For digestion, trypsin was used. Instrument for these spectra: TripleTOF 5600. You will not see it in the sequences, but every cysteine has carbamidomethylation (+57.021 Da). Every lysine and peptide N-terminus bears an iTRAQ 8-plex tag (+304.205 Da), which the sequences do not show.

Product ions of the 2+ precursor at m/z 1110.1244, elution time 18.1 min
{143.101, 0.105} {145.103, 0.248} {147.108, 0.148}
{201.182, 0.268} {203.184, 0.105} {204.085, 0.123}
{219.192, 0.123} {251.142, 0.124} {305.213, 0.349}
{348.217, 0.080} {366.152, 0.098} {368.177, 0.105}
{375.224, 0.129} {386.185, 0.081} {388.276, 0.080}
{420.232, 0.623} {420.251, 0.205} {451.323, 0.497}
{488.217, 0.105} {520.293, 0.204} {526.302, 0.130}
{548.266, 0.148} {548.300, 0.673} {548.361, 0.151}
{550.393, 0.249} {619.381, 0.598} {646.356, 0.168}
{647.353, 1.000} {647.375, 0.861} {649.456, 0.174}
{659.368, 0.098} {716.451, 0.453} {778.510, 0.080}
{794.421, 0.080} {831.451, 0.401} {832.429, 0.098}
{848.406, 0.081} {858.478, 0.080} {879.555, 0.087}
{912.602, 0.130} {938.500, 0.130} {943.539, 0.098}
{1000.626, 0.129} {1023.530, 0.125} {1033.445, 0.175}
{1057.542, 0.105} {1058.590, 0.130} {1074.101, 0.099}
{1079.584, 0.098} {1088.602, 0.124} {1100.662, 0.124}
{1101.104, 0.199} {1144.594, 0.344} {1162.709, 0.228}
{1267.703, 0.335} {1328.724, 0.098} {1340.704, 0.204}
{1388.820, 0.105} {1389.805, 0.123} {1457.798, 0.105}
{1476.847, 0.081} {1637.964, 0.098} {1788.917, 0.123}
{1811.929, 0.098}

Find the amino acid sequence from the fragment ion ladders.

The neutral mass of the precursor (m/z 1110.1244, 2+) is 2218.234 Da.

The y ions, taken from the C-terminus, build up from water plus a proton (19.018):
y1 451.323: +432.305 = K(+304.21)
y2 550.393: +99.070 = V
y3 649.456: +99.063 = V
y4 778.510: +129.054 = E
y5 879.555: +101.045 = T
y? 1162.709: +283.154 = a gap of unknown composition
y? 1388.820: +226.111 = maybe E + P; order not shown
Last y ion to MH+: 830.42 = a gap of unknown composition

From a start of one proton (1.007), the b ions read from the N-terminal end:
b1 420.232: +419.225 = D with the terminal +304.21
b2 548.300: +128.068 = Q
b3 647.375: +99.075 = V
b5 831.451: +184.076 = maybe P + S; order not shown
b7 1057.542: +226.091 = maybe E + P; order not shown
b8 1144.594: +87.052 = S
b10 1340.704: +196.110 = maybe P + V; order not shown

Putting the steps together: DQV<184.076><226.091>S<196.110>TEVVK. This is not a full sequence.

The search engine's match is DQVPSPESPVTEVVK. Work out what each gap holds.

Gap 184.076 -> PS (184.085)
Gap 226.091 -> PE (226.095)
Gap 196.110 -> PV (196.121)
The whole peptide comes to 2218.231 Da, against 2218.234 measured.

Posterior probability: 99%
Ion assignments:
- y1 +K, 451.323
- y2 +V, 550.393
- y3 +V, 649.456
- y4 +E, 778.510
- y5 +T, 879.555
- y8 +SPV, 1162.709
- y10 +PE, 1388.820
- b1 +D, 420.232
- b2 +Q, 548.300
- b3 +V, 647.375
- b5 +PS, 831.451
- b7 +PE, 1057.542
- b8 +S, 1144.594
- b10 +PV, 1340.704
- y11-H2O, 1457.798
- a2, 520.293
- a3, 619.381
- prec-H2O++, 1101.104
- tag ion, 305.213